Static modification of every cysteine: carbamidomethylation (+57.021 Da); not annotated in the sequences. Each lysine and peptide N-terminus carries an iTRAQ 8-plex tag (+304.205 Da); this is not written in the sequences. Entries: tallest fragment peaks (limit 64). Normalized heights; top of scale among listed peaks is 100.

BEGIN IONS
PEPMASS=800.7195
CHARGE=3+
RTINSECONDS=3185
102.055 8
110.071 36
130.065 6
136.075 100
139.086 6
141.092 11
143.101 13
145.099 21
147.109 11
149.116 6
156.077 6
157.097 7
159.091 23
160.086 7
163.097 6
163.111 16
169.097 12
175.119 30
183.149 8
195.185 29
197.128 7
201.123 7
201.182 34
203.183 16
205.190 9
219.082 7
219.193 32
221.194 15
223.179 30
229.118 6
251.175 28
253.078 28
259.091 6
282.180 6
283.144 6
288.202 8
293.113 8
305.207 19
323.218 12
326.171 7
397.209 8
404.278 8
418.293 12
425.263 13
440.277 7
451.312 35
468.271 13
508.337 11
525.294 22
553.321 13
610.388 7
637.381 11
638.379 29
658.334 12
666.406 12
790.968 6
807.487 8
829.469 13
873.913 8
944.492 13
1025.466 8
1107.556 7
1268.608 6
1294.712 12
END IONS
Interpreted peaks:
* 175.119 = y1 +R
* 288.202 = y2 +L
* 425.263 = y3 +H
* 553.321 = y4 +Q
* 666.406 = y5 +L
* 829.469 = y6 +Y
* 944.492 = y7 +D
* 1107.556 = y8 +Y
* 468.271 = b1 +Y
* 525.294 = b2 +G
* 638.379 = b3 +I
* 440.277 = a1
* 610.388 = a3
* 110.071 = imm. H
* 136.075 = imm. Y
Interpretation: YGIYFDDDYDYLQHLR
Conf.: very high
Lower-ranked matches: none close
Molecular formula: C105[13C]7H154N25[15N]O33
Theoretical neutral mass: 2399.1377 Da
Precursor error: -0.4 ppm
Bonds covered: 11 of 15
Species: Penaeus vannamei
Measured neutral mass: 2399.137 Da
Order taken from the database: Y4-D8

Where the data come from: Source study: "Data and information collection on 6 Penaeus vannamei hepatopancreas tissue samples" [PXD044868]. Sample species: Penaeus vannamei. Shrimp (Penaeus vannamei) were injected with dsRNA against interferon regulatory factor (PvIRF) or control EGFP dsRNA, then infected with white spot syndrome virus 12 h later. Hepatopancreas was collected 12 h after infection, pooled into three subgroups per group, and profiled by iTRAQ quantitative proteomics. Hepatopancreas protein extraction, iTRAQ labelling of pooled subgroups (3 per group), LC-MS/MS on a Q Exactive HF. Sample conditions: material: hepatopancreas; treatment: white spot syndrome virus infection; time: 12 h post infection. Enzyme used for proteolysis: trypsin. The peptides were measured on Q Exactive HF.